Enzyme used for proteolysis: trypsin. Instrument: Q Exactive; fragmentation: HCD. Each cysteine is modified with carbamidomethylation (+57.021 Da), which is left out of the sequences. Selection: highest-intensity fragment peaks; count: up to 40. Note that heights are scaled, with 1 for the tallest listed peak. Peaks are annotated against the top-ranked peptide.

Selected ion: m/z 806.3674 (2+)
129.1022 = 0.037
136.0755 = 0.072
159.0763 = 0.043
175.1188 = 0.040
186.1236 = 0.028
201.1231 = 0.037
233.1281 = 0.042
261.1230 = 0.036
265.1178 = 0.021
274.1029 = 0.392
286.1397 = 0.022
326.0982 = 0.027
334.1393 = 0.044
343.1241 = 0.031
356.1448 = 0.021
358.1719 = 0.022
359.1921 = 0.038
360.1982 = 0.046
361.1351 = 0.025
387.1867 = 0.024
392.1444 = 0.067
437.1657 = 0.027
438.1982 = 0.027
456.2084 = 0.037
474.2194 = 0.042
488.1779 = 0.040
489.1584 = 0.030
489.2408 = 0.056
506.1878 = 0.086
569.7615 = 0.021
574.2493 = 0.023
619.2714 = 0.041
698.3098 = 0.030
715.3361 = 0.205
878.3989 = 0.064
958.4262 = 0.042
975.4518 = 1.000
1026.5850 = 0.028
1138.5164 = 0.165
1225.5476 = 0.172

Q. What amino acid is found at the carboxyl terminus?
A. The residue is arginine (R).

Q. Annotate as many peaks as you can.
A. 975.45 -> y8 | 274.10 -> b3 | 715.34 -> y6 | 1225.55 -> y10 | 1138.52 -> y9 | 136.08 -> imm(Y) | 878.40 -> y7 | 489.24 -> y4 | 360.20 -> y3 | 159.08 -> b2 | 233.13 -> int(YP-CO) | 474.22 -> b5 | 958.43 -> y8-NH3 | 619.27 -> b6-H2O | 175.12 -> y1 | 359.19 -> a4 | 201.12 -> int(LS) | 456.21 -> b5-H2O | 261.12 -> int(YP) | 698.31 -> y6-NH3 | 387.19 -> b4 | 286.14 -> int(GDL) | 356.14 -> int(PEE) | 569.76 -> y9++

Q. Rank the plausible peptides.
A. TGDLSYPYPEEANR (0.99)

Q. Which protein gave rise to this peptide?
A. UDP-N-acetylglucosamine 2-epimerase (non-hydrolyzing) (COPRO5265_0718, B5Y8G9, Coprothermobacter proteolyticus), residues 125 to 138.

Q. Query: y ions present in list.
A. y1, y3, y4, y6, y7, y8, y9 and y10.

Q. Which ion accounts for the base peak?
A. m/z 975.4518, ion y8, the last 8 residues (PYPEEANR), charge 1+.

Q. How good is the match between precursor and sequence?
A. Against the calculated m/z of 806.3679, the error is -0.6 ppm.